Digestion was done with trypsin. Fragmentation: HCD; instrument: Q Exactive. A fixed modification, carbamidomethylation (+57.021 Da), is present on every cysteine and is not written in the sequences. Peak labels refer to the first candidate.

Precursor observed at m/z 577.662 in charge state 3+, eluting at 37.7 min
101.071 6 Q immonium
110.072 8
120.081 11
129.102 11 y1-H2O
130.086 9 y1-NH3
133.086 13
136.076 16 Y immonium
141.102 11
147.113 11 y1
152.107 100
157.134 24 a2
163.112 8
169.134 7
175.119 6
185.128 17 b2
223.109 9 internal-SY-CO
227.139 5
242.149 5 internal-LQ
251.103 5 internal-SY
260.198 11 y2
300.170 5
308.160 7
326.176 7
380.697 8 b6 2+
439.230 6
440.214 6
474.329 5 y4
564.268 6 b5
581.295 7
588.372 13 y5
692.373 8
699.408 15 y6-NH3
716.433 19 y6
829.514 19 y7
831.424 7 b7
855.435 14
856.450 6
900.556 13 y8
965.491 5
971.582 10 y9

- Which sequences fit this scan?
  LASYEK(cr)AALQNTILK 99%

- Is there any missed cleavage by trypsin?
  Missed cleavages: none.

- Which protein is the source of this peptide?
  NADH-quinone oxidoreductase subunit C/D (nuoC, Q8XCW9), residues 391 to 405.